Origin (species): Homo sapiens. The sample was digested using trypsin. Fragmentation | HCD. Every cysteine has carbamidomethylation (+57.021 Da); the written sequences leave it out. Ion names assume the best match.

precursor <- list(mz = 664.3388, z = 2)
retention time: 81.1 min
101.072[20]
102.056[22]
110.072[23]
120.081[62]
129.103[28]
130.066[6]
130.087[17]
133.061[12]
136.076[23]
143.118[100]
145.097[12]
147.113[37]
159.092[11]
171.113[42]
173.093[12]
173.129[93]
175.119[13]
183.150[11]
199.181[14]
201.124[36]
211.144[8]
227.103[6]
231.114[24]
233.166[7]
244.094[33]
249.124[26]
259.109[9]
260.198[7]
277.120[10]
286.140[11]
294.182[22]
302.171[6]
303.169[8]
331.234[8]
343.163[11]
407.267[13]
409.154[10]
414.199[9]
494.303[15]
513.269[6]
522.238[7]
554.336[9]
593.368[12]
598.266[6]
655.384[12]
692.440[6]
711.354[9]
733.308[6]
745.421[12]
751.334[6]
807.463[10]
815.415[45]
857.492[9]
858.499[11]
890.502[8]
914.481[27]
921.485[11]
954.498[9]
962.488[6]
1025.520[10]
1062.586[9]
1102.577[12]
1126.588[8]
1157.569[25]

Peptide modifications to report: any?
None.

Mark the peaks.
147.113 -> y1+ +K; 294.182 -> y2+ +F; 407.267 -> y3+ +L; 554.336 -> y4+ +F; 655.384 -> y5+ +T; 815.415 -> y6+ +C; 914.481 -> y7+ +V; 1157.569 -> y9+ +DQ; 171.113 -> b2+ +AV; 286.140 -> b3+ +D; 414.199 -> b4+ +Q; 513.269 -> b5+ +V; 129.103 -> y1-H2O+; 130.087 -> y1-NH3+; 1025.520 -> y8-NH3+; 143.118 -> a2+; 343.163 -> int(VDQ); 409.154 -> int(CTF); 522.238 -> int(CTFL); 101.072 -> Q immonium; 120.081 -> F immonium

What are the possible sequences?
AVDQVCTFLFK, probability 99%
Further peaks fit a co-eluting peptide: TVTAM[+15.9949]DVVYALK/2 at m/z 663.85, with 201.124 -> b2+; 260.198 -> y2+; 302.171 -> b3+; 331.234 -> y3+; 593.368 -> y5+; 692.440 -> y6+; 807.463 -> y7+; 954.498 -> y8+; 1126.588 -> y10+